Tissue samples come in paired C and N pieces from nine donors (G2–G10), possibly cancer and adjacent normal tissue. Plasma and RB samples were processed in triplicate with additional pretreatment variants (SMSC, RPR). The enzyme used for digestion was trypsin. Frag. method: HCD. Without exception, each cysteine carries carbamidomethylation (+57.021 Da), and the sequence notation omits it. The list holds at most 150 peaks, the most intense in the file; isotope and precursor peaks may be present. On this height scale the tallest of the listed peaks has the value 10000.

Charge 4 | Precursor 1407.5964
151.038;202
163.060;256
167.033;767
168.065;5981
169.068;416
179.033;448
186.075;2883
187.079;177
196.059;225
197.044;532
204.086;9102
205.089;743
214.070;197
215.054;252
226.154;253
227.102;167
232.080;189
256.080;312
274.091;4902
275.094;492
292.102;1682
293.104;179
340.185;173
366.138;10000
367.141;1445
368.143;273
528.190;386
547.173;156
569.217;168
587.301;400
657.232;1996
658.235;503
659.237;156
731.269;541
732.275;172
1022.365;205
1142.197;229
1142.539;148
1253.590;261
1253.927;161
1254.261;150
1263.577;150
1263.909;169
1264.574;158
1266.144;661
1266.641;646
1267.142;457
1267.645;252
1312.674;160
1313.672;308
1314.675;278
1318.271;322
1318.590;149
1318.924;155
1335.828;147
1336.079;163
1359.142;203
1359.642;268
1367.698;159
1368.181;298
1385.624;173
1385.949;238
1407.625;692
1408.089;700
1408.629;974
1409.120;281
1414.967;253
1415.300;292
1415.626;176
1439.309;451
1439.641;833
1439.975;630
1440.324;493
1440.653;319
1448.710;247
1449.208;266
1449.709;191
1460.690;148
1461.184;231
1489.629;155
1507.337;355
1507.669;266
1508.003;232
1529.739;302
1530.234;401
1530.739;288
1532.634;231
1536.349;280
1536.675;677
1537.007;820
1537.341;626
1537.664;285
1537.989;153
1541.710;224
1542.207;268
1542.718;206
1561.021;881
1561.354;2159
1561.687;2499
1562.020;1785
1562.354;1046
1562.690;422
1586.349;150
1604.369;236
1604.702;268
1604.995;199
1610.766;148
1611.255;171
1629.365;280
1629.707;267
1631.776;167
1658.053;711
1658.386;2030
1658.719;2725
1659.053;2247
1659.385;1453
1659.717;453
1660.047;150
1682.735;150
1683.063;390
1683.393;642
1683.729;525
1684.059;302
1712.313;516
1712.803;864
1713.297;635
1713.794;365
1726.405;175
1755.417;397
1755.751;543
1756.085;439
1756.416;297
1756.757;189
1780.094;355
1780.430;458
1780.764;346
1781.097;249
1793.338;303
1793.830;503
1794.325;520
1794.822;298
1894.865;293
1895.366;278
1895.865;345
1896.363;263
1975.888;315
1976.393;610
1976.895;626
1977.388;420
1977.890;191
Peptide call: no peptide assigned
Precursor neutral mass: 5626.356 Da